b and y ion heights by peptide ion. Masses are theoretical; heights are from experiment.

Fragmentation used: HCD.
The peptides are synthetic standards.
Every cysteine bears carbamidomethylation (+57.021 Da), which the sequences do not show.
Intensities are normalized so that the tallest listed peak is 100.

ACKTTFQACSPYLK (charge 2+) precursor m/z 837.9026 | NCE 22
722.369, Intensität 2 <y12++>
837.392, Intensität 33 <b7+>
838.413, Intensität 100 <y7+>
1214.587, Intensität 1 <y10+>
1315.635, Intensität 2 <y11+>

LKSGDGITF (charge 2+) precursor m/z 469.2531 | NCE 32
166.086, Intensität 100 <y1+>
242.186, Intensität 9 <b2+>
267.134, Intensität 41 <y2+>
329.218, Intensität 2 <b3+>
501.267, Intensität 5 <b5+>
558.288, Intensität 16 <b6+>
671.372, Intensität 13 <b7+>
772.420, Intensität 5 <b8+>
824.415, Intensität 3 <y8+>

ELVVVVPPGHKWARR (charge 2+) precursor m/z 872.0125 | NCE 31
175.119, Intensität 31 <y1+>
243.134, Intensität 31 <b2+>
342.202, Intensität 62 <b3+>
441.271, Intensität 77 <b4+>
540.339, Intensität 54 <b5+>
552.812, Intensität 85 <y9++>
602.346, Intensität 15 <y10++>
639.408, Intensität 8 <b6+>
651.881, Intensität 8 <y11++>
701.415, Intensität 15 <y12++>
750.949, Intensität 15 <y13++>
807.491, Intensität 23 <y14++>
1104.617, Intensität 100 <y9+>
1203.686, Intensität 23 <y10+>
1302.754, Intensität 8 <y11+>
1568.906, Intensität 8 <b14+>

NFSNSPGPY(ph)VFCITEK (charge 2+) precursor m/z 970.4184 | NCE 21
147.113, Intensität 2 <y1+>
262.119, Intensität 13 <b2+>
349.151, Intensität 3 <b3+>
377.203, Intensität 20 <y3+>
463.194, Intensität 9 <b4+>
490.287, Intensität 4 <y4+>
550.226, Intensität 62 <b5+>
647.278, Intensität 3 <b6+>
650.318, Intensität 12 <y5+>
695.809, Intensität 72 <y11++>
704.300, Intensität 4 <b7+>
739.325, Intensität 18 <y12++>
796.347, Intensität 15 <y13++>
797.386, Intensität 13 <y6+>
839.863, Intensität 31 <y14++>
913.397, Intensität 8 <y15++>
1143.451, Intensität 3 <b10+>
1236.537, Intensität 15 <y9+>
1290.519, Intensität 3 <b11+>
1293.558, Intensität 16 <y10+>
1390.611, Intensität 100 <y11+>
1477.643, Intensität 13 <y12+>
1563.634, Intensität 3 <b13+>
1591.686, Intensität 3 <y13+>

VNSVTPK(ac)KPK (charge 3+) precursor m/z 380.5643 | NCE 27
147.113, Intensität 2 <y1+>
214.119, Intensität 12 <b2+>
244.166, Intensität 12 <y2+>
301.151, Intensität 17 <b3+>
320.213, Intensität 41 <y5++>
370.737, Intensität 42 <y6++>
372.261, Intensität 11 <y3+>
420.271, Intensität 4 <y7++>
463.787, Intensität 22 <y8++>
520.809, Intensität 30 <y9++>
542.366, Intensität 9 <y4+>
639.419, Intensität 100 <y5+>
740.466, Intensität 63 <y6+>
839.535, Intensität 11 <y7+>
926.567, Intensität 1 <y8+>

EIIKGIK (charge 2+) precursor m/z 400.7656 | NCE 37
147.113, Intensität 79 <y1+>
243.134, Intensität 15 <b2+>
260.197, Intensität 16 <y2+>
279.702, Intensität 2 <y5++>
317.218, Intensität 100 <y3+>
445.313, Intensität 63 <y4+>
541.334, Intensität 5 <b5+>
558.397, Intensität 55 <y5+>
671.481, Intensität 5 <y6+>